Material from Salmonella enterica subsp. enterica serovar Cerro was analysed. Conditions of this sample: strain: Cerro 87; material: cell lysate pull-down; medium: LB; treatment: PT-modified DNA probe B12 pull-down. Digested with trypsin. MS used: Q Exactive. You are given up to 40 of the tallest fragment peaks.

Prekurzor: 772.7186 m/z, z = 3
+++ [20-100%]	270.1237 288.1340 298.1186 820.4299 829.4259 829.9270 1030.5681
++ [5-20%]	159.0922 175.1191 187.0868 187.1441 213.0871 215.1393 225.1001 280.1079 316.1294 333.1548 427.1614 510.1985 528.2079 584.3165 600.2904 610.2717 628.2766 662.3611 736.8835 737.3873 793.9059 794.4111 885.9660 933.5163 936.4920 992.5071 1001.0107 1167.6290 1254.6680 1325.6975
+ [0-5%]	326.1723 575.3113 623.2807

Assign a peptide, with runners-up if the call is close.
EWETLANFASHPIGTGPYAVR
Match probability: 99%

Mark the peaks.
y1 175.1191
y6 662.3611
y8 820.4299
y9 933.5163
y10 1030.5681
y11 1167.6290
y11^2 584.3165
y12 1254.6680
y13 1325.6975
y14^2 736.8835
y15^2 793.9059
y16^2 829.4259
y17^2 885.9660
y18^2 936.4920
y19^2 1001.0107
b2 316.1294
y11-H2O^2 575.3113
y19-NH3^2 992.5071
b2-H2O 298.1186
b3-H2O 427.1614
b4-H2O 528.2079
a2 288.1340
internal-TL-CO 187.1441
internal-TL 215.1393
internal-SH 225.1001
internal-ANF 333.1548
Imm-W 159.0922
y14^2 M+1 737.3873
y15^2 M+1 794.4111
y16^2 M+1 829.9270

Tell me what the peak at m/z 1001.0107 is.
The signal at m/z 1001.0107 is annotated y19^2: the last 19 residues (ETLANFASHPIGTGPYAVR), charge 2+.

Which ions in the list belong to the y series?
y1, y6, y8, y9, y10, y11, y12, y13, y14, y15, y16, y17, y18 and y19.